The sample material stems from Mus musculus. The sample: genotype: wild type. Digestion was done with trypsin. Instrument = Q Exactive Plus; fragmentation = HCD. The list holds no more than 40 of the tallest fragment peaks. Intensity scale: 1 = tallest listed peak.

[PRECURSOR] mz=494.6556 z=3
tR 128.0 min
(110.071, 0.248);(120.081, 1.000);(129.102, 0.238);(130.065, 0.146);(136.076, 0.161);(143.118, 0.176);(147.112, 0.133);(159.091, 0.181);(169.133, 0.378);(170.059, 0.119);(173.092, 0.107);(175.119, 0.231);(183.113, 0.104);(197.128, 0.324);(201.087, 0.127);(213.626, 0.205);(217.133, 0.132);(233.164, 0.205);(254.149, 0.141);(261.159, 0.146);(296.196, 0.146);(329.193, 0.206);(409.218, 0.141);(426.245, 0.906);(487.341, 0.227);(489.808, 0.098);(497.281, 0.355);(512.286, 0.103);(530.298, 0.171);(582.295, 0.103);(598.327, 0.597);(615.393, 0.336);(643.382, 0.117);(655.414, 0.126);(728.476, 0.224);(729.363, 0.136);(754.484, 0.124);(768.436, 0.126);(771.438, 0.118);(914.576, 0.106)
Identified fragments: 129.102: y1-H2O, 147.112: y1, 615.393: y5, 655.414: b6, 728.476: y6, 754.484: b7, 914.576: y8
Peptide: KNVLISVLQAIRK
Assignment confidence: 99%
Not ruled out: none close
Precursor mass error: -0.2 ppm
Intensity explained: 14%
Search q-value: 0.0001
From protein: Cytoplasmic FMR1-interacting protein 2 (Cyfip2, Q5SQX6)
Organism: Mus musculus
Order taken from the database: K1-I5, Q9-R12